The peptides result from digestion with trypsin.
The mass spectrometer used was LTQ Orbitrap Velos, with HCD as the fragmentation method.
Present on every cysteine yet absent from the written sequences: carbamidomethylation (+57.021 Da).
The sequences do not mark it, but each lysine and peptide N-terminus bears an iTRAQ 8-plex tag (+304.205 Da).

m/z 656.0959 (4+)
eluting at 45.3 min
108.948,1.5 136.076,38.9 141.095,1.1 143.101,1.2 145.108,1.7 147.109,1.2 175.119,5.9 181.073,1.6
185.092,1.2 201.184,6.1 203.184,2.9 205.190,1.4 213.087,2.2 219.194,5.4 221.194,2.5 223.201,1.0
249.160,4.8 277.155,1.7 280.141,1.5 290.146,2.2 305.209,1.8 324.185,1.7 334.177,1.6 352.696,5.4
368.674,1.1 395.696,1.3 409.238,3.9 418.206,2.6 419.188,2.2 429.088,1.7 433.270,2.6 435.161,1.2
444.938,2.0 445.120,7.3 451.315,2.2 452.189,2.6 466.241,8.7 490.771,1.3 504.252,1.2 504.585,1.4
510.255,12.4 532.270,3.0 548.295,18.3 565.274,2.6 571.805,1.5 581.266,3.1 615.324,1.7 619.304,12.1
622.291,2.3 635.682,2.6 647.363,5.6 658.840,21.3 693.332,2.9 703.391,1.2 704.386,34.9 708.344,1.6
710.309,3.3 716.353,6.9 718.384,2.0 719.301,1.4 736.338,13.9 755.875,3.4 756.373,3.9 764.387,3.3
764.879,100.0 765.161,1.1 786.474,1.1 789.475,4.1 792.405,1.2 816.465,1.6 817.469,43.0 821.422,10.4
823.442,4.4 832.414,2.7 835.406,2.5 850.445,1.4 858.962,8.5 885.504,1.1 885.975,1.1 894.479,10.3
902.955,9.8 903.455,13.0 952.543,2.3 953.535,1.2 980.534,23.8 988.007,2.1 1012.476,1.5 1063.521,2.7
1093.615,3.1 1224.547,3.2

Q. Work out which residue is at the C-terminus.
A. R (arginine).

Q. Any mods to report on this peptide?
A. No.

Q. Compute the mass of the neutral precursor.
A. 2620.354 Da; that is (m/z − 1.00728) times 4.

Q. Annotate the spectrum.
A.
m/z 136.076: Y immonium
m/z 175.119: y_1
m/z 185.092: PD-CO internal
m/z 213.087: PD internal
m/z 249.160: LY-CO internal
m/z 277.155: LY internal
m/z 305.209: tag ion
m/z 334.177: GLY internal
m/z 433.270: b_2
m/z 466.241: y_3
m/z 510.255: y_10^3
m/z 548.295: b_3
m/z 571.805: y_6^2
m/z 581.266: y_4
m/z 615.324: y_7^2
m/z 647.363: b_4
m/z 658.840: y_8^2
m/z 704.386: b_5
m/z 710.309: y_5
m/z 716.353: y_9^2
m/z 755.875: y_10-H2O^2
m/z 756.373: y_10-NH3^2
m/z 764.879: y_10^2
m/z 789.475: a_6
m/z 817.469: b_6
m/z 821.422: y_11^2
m/z 902.955: y_12^2
m/z 903.455: y_12^2 isotope
m/z 952.543: a_7
m/z 953.535: a_7 isotope
m/z 980.534: b_7
m/z 988.007: y_14^2
m/z 1093.615: b_8

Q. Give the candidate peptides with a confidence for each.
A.
1. GADVGLYIPDSSKEDQYR (confidence 99%)